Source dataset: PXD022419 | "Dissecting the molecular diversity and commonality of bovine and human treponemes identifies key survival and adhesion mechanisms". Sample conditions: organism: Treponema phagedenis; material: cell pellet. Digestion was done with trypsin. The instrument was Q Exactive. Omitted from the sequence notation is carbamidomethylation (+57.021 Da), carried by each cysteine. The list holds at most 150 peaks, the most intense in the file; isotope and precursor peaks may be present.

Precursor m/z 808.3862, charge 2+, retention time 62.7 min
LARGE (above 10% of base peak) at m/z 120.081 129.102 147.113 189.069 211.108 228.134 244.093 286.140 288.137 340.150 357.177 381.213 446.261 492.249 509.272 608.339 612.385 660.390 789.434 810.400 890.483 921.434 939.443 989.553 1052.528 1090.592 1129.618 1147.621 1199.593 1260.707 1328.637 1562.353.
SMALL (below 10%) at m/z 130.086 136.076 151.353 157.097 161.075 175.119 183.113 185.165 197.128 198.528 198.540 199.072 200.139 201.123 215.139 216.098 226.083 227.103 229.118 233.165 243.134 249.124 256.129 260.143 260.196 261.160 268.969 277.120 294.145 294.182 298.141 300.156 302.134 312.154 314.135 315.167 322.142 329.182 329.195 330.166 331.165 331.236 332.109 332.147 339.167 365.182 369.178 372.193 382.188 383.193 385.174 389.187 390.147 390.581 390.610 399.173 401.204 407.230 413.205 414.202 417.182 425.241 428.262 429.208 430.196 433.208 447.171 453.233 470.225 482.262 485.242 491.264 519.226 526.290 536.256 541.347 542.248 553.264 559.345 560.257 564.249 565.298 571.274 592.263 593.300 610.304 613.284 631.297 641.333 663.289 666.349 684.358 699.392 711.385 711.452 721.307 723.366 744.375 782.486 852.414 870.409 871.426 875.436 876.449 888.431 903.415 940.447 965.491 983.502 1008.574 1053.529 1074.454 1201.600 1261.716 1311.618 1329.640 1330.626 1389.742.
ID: MGVEFIESDVQSFK (99%)
Chemical formula: C72H110N16O24S; Mass error: -1.3 ppm; Explained intensity: 34%; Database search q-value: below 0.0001; Protein: TRAP transporter solute receptor, DctP family (FUT82_00205, A0A0B7H2K0); Protein positions: 290-303
Peaks accounted for: y8 (939.443); y10 (1199.593); y7 (810.400); y9 (1052.528); b2 (189.069); b3 (288.137); y5 (608.339); y3 (381.213); y1-H2O (129.102); y4 (509.272); y11 (1328.637); int(GVE) (286.140); y8-H2O (921.434); y4-NH3 (492.249); F immonium (120.081); y1 (147.113); y8 isotope (940.447); b4 (417.182); y9 isotope (1053.529); a3 (260.143); y2 (294.182); y4-H2O (491.264); y1-NH3 (130.086); a4 (389.187); int(ESD) (332.109); y6 (723.366); int(GVEF) (433.208); int(IES) (330.166); a5 (536.256); b5 (564.249); y11-NH3 (1311.618); y11 isotope (1329.640); int(IES-H2O) (312.154); int(VQS) (315.167); b4-H2O (399.173); int(SDV) (302.134); y8^2+ (470.225); int(SDVQ) (430.196); a2 (161.075)
Probably co-isolated: IVPFHIDEYGDEPEAVAIVPGR, 3+, precursor 808.41. Ions: y1 (175.119); y3 (329.195); y4 (428.262); y5 (541.347); y6 (612.385); y7 (711.452); y8 (782.486)